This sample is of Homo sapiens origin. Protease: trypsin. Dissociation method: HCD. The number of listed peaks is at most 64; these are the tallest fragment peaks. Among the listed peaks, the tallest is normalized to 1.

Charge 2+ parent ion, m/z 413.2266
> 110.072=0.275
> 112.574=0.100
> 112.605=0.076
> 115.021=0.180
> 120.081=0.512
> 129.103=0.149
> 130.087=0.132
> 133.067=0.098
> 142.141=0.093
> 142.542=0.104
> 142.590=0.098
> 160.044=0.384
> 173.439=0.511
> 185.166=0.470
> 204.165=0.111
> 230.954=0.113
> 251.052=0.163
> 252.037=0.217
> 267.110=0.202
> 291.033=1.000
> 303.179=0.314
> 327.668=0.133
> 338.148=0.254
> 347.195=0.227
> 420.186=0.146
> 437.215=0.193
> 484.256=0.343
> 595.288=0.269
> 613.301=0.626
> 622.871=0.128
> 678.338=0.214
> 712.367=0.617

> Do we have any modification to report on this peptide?
No reportable modification.

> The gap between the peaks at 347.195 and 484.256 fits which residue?
Here the gap is 137.061, a match for histidine (H) with its residue mass of 137.059.

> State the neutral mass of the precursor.
824.439 Da [(m/z − 1.00728) × 2].

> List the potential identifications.
IVEHAEK, 98%

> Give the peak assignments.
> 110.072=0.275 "H immonium"
> 112.574=0.100 "unassigned"
> 112.605=0.076 "unassigned"
> 115.021=0.180 "unassigned"
> 120.081=0.512 "unassigned"
> 129.103=0.149 "y1-H2O"
> 130.087=0.132 "y1-NH3"
> 133.067=0.098 "unassigned"
> 142.141=0.093 "unassigned"
> 142.542=0.104 "unassigned"
> 142.590=0.098 "unassigned"
> 160.044=0.384 "unassigned"
> 173.439=0.511 "unassigned"
> 185.166=0.470 "a2"
> 204.165=0.111 "unassigned"
> 230.954=0.113 "unassigned"
> 251.052=0.163 "unassigned"
> 252.037=0.217 "unassigned"
> 267.110=0.202 "unassigned"
> 291.033=1.000 "unassigned"
> 303.179=0.314 "unassigned"
> 327.668=0.133 "unassigned"
> 338.148=0.254 "int(EHA)"
> 347.195=0.227 "y3"
> 420.186=0.146 "unassigned"
> 437.215=0.193 "int(VEHA)"
> 484.256=0.343 "y4"
> 595.288=0.269 "y5-H2O"
> 613.301=0.626 "y5"
> 622.871=0.128 "unassigned"
> 678.338=0.214 "unassigned"
> 712.367=0.617 "y6"

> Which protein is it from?
Elongation factor-like GTPase 1 (EFL1, Q7Z2Z2), residues 1106 to 1112.